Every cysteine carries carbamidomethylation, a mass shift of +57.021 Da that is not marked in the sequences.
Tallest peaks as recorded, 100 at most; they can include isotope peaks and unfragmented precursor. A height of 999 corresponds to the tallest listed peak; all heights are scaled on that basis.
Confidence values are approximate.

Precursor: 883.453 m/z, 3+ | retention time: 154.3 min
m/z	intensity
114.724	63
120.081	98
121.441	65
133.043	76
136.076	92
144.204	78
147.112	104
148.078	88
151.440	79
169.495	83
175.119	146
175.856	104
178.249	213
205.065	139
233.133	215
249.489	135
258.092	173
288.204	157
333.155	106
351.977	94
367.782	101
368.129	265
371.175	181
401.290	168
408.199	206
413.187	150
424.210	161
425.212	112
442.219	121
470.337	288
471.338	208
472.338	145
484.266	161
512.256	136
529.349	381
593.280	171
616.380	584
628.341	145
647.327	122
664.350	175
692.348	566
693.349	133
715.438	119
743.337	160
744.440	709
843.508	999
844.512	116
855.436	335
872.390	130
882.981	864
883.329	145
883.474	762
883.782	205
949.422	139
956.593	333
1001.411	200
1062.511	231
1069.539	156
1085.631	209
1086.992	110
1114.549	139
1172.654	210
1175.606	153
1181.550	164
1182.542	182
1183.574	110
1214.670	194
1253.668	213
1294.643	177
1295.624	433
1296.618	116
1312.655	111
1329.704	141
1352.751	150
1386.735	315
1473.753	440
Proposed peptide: M[Oxidation]IFGQVPCLLSGDEEIVQSGAIIR [very high]
Molecular formula: C115H190N30O37S2
Explained intensity: 47%
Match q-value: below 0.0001
Species: Caenorhabditis elegans
Residues whose order the peaks leave open: M1-F3, G4-Q5, P7-C8, G20-A21
Marked peaks: [(120.081, "immonium F"), (133.043, "immonium C(cam)"), (175.119, "y1"), (233.133, "a2"), (258.092, "int PC"), (288.204, "y2"), (333.155, "int FGQ"), (371.175, "int PCL"), (401.290, "y3"), (408.199, "b3"), (529.349, "y5"), (593.280, "b5"), (616.380, "y6"), (664.350, "a6"), (692.348, "b6"), (693.349, "b6 13C"), (744.440, "y7"), (843.508, "y8"), (844.512, "y8 13C"), (949.422, "b8"), (956.593, "y9"), (1062.511, "b9"), (1085.631, "y10"), (1175.606, "b10"), (1214.670, "y11"), (1312.655, "y12-NH3"), (1329.704, "y12"), (1386.735, "y13"), (1473.753, "y14")]

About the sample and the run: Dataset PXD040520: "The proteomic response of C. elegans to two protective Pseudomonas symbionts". The sample is from Caenorhabditis elegans. The sample: material: whole body; genotype: wild type; treatment: Pseudomonas lurida MYb11; time: 12 h post L4 (young adult); medium: peptone-free medium plates. Protein digestion was performed with trypsin. Fragmentation: HCD; instrument: Orbitrap Fusion Lumos.